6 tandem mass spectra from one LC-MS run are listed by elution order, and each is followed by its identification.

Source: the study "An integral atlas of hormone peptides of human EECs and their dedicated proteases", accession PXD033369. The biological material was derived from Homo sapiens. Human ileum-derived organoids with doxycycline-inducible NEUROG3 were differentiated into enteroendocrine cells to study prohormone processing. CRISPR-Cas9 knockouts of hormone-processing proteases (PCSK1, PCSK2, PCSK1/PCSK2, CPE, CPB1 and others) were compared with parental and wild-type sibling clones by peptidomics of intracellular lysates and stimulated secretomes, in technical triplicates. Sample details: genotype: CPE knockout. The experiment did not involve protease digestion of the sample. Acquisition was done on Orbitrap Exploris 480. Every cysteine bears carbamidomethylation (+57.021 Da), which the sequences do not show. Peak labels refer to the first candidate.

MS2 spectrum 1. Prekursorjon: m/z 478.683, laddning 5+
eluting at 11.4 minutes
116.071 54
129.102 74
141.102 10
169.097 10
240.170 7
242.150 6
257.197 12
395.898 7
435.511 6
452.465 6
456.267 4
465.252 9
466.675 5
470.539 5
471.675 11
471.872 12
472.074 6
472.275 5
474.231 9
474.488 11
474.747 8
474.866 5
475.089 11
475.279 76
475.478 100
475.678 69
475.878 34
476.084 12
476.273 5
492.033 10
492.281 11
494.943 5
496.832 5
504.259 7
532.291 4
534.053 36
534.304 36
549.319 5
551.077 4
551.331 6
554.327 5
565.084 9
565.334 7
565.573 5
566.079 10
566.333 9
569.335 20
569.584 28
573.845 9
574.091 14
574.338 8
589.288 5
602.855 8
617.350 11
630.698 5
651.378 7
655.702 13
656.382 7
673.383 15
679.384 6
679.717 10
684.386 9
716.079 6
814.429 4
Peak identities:
y1: 116.07
b2++: 129.10
b2-NH3: 240.17
y4-H2O++: 242.15
b2: 257.20
y10+++: 395.90
y8++: 465.25
prec-NH3^5: 475.28
prec-NH3^5 isotope: 475.48
prec-NH3^5 2nd isotope: 475.68
prec-NH3^5 3rd isotope: 475.88
y13+++: 494.94
internal PAEKK: 554.33
b11++: 602.86
b6: 651.38
y17+++: 655.70
b18+++: 673.38
y18+++: 679.38
y18+++ isotope: 679.72
y12-H2O++: 684.39
b19+++: 716.08
y7-H2O: 814.43
Best candidate: KKPAPEKKPAEKKPTTEEKKP (99%)

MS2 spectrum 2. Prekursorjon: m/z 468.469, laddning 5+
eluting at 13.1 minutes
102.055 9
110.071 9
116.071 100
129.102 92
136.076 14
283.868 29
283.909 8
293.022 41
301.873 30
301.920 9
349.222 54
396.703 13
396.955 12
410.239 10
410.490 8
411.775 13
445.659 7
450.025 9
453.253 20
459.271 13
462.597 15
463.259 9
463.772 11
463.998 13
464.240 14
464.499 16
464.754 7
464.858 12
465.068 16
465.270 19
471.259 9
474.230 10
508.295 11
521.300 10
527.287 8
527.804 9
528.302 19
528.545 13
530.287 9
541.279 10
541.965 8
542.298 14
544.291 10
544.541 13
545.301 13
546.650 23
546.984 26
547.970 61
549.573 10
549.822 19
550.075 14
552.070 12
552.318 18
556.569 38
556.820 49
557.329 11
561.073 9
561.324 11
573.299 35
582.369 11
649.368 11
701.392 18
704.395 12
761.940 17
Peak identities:
y1: 116.07
y6++: 349.22
prec-NH3^5: 465.07
prec-NH3^5 isotope: 465.27
b4: 474.23
y9++: 521.30
b10++: 527.80
a5: 545.30
y15+++: 546.65
y15+++ isotope: 546.98
b15+++: 547.97
b5: 573.30
b12++: 649.37
b6: 701.39
y14-H2O++: 761.94
Best candidate: RDTTVKPGAKKDTKDSRPKLP (90%)

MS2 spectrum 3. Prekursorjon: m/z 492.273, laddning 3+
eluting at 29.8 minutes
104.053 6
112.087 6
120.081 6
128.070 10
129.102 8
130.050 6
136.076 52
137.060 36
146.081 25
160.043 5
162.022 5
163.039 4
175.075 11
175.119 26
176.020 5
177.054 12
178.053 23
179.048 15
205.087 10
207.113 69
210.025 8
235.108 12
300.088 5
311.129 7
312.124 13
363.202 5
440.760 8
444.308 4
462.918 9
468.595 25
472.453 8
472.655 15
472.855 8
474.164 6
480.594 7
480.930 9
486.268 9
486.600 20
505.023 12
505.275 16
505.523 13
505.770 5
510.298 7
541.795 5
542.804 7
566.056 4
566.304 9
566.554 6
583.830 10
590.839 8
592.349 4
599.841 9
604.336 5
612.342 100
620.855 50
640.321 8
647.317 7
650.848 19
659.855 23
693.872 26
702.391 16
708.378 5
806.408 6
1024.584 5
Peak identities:
imm(R-NH3): 112.09
imm(F): 120.08
imm(Y): 136.08
y1: 175.12
a2: 207.11
b2: 235.11
y8++: 440.76
y3: 444.31
y12+++: 468.60
prec-H2O+++: 486.27
prec-NH3+++: 486.60
y9-NH3++: 510.30
y10-NH3++: 583.83
y10++: 592.35
y11-NH3++: 612.34
y11++: 620.86
b12++: 650.85
y12-NH3++: 693.87
y12++: 702.39
b8: 806.41
Best candidate: AYGFRGPGPQLRR (99%)

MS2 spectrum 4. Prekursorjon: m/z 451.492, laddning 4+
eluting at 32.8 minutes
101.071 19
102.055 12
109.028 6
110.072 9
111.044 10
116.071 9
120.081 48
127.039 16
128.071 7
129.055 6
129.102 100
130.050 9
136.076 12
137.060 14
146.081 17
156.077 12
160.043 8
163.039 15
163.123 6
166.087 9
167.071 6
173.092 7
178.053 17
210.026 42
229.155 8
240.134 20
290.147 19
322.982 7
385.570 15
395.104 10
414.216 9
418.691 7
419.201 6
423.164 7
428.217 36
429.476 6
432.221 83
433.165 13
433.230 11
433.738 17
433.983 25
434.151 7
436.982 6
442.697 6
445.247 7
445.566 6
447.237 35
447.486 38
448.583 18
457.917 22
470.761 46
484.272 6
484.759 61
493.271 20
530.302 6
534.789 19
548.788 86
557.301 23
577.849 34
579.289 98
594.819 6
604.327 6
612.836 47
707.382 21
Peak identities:
imm(Q): 101.07
imm(E): 102.06
imm(F): 120.08
y5++: 290.15
b7++: 428.22
y4: 432.22
prec-NH3++++: 447.24
prec-NH3++++ isotope: 447.49
b11+++: 457.92
b8++: 484.76
b9++: 548.79
y5: 579.29
b10-NH3++: 604.33
b10++: 612.84
y6: 707.38
Best candidate: [Gln->pyro-Glu]-QRLRCASIQKFGERA (90%)

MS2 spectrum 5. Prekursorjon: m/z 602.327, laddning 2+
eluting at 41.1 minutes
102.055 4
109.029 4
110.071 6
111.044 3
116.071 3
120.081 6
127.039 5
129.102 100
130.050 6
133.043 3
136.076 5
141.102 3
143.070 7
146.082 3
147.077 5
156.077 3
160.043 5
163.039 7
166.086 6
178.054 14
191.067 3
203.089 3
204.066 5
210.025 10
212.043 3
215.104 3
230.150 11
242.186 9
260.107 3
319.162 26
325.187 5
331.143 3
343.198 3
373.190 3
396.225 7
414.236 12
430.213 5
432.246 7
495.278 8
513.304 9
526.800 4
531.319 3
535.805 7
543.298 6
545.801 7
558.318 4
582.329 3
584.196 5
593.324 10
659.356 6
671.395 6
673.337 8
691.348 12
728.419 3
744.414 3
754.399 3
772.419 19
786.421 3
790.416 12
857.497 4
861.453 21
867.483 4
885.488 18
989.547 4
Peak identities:
imm(C(cam)): 133.04
y2: 191.07
b2: 215.10
y3: 319.16
b3-H2O: 325.19
internal AVC: 331.14
b3: 343.20
internal CVL: 373.19
b4-H2O: 396.23
b4: 414.24
internal AVCV: 430.21
y4: 432.25
y9++: 495.28
b5: 513.30
b10-H2O++: 526.80
y5: 531.32
b10++: 535.81
y10++: 545.80
prec-H2O++: 593.32
b6: 673.34
y6: 691.35
b7-H2O: 754.40
y7: 790.42
a8: 857.50
y8: 861.45
b8-H2O: 867.48
b8: 885.49
y9: 989.55
Best candidate: [Acetyl]-ATKAVCVLKGD (99%)

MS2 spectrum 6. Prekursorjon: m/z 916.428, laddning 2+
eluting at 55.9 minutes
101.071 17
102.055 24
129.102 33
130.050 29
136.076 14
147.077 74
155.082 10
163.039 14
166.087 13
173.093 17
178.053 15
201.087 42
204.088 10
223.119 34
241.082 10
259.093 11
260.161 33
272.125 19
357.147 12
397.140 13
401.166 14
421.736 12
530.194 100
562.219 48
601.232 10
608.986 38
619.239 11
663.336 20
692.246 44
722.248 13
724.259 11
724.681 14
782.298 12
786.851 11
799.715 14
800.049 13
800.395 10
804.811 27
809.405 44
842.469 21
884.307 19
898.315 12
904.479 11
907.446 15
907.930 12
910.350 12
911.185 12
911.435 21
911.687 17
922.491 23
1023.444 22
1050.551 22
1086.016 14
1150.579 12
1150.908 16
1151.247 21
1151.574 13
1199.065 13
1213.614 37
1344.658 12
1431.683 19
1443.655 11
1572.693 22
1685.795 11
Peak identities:
imm(Q): 101.07
imm(E): 102.06
y1-NH3: 130.05
imm(Y): 136.08
y1: 147.08
a2: 173.09
b2: 201.09
internal EE-H2O: 241.08
internal EE: 259.09
y2: 260.16
b3: 272.13
b4: 401.17
b6-H2O: 601.23
b6: 619.24
b7: 782.30
b13++: 786.85
y6: 809.41
y7-H2O: 904.48
b8: 910.35
y7: 922.49
b9: 1023.44
y8: 1050.55
y9: 1213.61
y10: 1344.66
y11: 1431.68
b12: 1443.66
b13: 1572.69
b14: 1685.80
Best candidate: AEAESMYQIKYEELQ (99%)